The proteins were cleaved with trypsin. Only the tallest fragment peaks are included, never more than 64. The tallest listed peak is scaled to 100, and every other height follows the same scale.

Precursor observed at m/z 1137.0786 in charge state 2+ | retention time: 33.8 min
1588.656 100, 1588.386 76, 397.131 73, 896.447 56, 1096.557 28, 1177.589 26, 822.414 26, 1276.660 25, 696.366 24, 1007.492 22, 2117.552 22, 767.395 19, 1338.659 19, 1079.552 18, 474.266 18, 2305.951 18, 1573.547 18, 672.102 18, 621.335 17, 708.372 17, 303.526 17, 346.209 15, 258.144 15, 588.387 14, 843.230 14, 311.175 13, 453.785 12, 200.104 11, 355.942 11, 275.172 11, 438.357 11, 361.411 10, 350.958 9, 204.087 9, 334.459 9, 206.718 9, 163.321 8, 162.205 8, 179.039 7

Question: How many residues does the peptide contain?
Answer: Its length is 20 residues.

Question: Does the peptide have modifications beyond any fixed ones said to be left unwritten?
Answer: No, none.

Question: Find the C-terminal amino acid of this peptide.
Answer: The residue is lysine (K).

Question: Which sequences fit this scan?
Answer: KLESTHAETVNQLNSFQAQK
Estimated probability: 0.99

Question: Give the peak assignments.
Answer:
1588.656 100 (none), 1588.386 76 (none), 397.131 73 (none), 896.447 56 (b8), 1096.557 28 (b10), 1177.589 26 (y10), 822.414 26 (y7), 1276.660 25 (y11), 696.366 24 (b6), 1007.492 22 (y18-H2O++), 2117.552 22 (none), 767.395 19 (b7), 1338.659 19 (b12), 1079.552 18 (b10-NH3), 474.266 18 (y4), 2305.951 18 (none), 1573.547 18 (none), 672.102 18 (none), 621.335 17 (y5), 708.372 17 (y6), 303.526 17 (none), 346.209 15 (y3), 258.144 15 (y2-NH3), 588.387 14 (none), 843.230 14 (none), 311.175 13 (none), 453.785 12 (none), 200.104 11 (int QA), 355.942 11 (none), 275.172 11 (y2), 438.357 11 (none), 361.411 10 (none), 350.958 9 (none), 204.087 9 (none), 334.459 9 (none), 206.718 9 (none), 163.321 8 (none), 162.205 8 (none), 179.039 7 (none)

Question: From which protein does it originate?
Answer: Paramyosin (A0A3Q0KFC9), residues 1457 to 1476 (not unique: other genes encoding it, 1).

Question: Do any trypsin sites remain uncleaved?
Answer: Missed cleavage count: 1; located after K1.

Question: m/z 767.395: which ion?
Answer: Peak m/z 767.395 -> b7: the first 7 residues (KLESTHA), charge 1+.